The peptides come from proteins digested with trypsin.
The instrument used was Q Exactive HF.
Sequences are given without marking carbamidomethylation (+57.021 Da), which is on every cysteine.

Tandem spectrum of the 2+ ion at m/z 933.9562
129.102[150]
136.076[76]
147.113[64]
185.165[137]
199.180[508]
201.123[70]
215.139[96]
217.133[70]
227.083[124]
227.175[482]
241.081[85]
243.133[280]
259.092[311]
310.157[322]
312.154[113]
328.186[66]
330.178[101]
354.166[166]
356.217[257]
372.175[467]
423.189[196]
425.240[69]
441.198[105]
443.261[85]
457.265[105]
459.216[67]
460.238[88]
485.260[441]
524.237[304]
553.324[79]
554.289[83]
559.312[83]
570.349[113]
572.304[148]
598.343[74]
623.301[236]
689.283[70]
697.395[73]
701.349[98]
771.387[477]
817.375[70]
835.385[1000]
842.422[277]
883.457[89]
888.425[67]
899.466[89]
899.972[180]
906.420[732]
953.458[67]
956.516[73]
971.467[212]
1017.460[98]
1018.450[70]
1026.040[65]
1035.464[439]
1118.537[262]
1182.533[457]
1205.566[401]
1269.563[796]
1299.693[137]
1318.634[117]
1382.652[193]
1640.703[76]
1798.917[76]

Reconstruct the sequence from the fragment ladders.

A precursor at m/z 933.9562 with charge 2+ means a neutral mass of 1865.898 Da.

For the y series, read from the C-terminus and start from water plus a proton (19.018):
y1 147.113: +128.095 = K
y3 423.189: +276.076 = possibly E + M(+15.99)
y4 524.237: +101.048 = T
y5 623.301: +99.064 = V
y7 835.385: +212.084 = possibly D + P
y8 906.420: +71.035 = A
y9 1035.464: +129.044 = E
y10 1182.533: +147.069 = F
y11 1269.563: +87.030 = S
y12 1382.652: +113.089 = L/I
From the end of the y ladder to the whole peptide (MH+): 484.25 = a stretch that the mass alone does not identify

Take a proton (1.007) as the start and read the b series from the N-terminus:
b2 227.175: +226.168 = possibly L/I + L/I
b3 356.217: +129.042 = E
b4 485.260: +129.043 = E
b5 598.343: +113.083 = L/I

From these steps alone: [226.168]EELSFEA[212.084]VT[276.076]K. L stands for leucine or isoleucine, which have the same mass.

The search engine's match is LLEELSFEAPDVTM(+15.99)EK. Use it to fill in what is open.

226.168 = LL (calculated 226.168)
212.084 = PD (calculated 212.080)
276.076 = M(+15.99)E (calculated 276.078)
The peptide's calculated mass is 1865.897 Da.

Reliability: 0.99
Explained peaks:
147.113 → y1
423.189 → y3
524.237 → y4
623.301 → y5
835.385 → y7
906.420 → y8
1035.464 → y9
1182.533 → y10
1269.563 → y11
1382.652 → y12
227.175 → b2
356.217 → b3
485.260 → b4
598.343 → b5
129.102 → y1-H2O
460.238 → y4-CH4SO
771.387 → y7-CH4SO
817.375 → y7-H2O
842.422 → y8-CH4SO
971.467 → y9-CH4SO
1017.460 → y9-H2O
1118.537 → y10-CH4SO
1205.566 → y11-CH4SO
199.180 → a2
457.265 → a4
570.349 → a5
201.123 → internal LS
215.139 → internal LE-CO
241.081 → internal EE-H2O
243.133 → internal LE
259.092 → internal EE
312.154 → internal PDV
354.166 → internal LEE-H2O
372.175 → internal LEE
689.283 → internal PDVTM(+15.99)E